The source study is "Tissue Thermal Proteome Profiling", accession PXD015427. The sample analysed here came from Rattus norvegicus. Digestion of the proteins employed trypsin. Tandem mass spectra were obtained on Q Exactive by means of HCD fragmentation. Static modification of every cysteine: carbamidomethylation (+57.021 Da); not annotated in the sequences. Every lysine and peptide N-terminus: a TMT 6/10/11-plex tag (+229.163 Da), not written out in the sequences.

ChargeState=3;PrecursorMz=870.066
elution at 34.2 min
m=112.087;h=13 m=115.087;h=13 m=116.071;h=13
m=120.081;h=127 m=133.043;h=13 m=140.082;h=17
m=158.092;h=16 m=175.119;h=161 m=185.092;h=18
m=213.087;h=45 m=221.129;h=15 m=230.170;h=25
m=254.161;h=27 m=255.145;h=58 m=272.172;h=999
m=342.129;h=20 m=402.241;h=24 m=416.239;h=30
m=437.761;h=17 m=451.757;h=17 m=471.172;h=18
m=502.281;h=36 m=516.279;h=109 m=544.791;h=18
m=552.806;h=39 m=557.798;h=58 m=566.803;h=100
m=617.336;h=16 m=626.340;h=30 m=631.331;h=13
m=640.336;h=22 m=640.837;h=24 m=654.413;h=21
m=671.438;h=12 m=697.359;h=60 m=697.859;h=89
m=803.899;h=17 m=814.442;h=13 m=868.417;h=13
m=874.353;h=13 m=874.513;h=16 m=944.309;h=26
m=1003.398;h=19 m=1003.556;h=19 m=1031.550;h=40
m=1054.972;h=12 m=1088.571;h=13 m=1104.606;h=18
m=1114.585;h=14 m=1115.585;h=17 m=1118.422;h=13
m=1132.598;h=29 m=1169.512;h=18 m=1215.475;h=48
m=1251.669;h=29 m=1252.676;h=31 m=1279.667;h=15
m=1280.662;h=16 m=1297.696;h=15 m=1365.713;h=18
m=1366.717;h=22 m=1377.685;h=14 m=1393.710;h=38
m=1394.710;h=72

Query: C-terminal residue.
R = arginine.

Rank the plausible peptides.
RVSVCAETFNPDEEEDNDPR (almost certain)

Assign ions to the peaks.
112.09 imm. R-NH3, 120.08 imm. F, 133.04 imm. C(cam), 158.09 y1-NH3, 175.12 y1, 185.09 int PD-CO, 213.09 int PD, 230.17 intact tag, 254.16 y2-H2O, 255.15 y2-NH3, 272.17 y2, 342.13 int PDE, 416.24 b5++, 451.76 b6++, 471.17 int PDEE, 516.28 b7++, 557.80 b8-H2O++, 566.80 b8++, 631.33 b9-H2O++, 640.34 b9++, 640.84 b9++ iso1, 654.41 b4-NH3, 671.44 b4, 697.36 b10++, 697.86 b10++ iso1, 814.44 b5-NH3, 874.35 y7, 1003.40 y8, 1003.56 a7, 1031.55 b7, 1104.61 a8, 1114.59 b8-H2O, 1115.59 b8-H2O iso1, 1118.42 y9, 1132.60 b8, 1215.48 y10, 1251.67 a9, 1252.68 a9 iso1, 1279.67 b9, 1280.66 b9 iso1, 1365.71 a10, 1366.72 a10 iso1, 1393.71 b10

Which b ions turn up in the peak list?
b4, b5, b6, b7, b8, b9 and b10.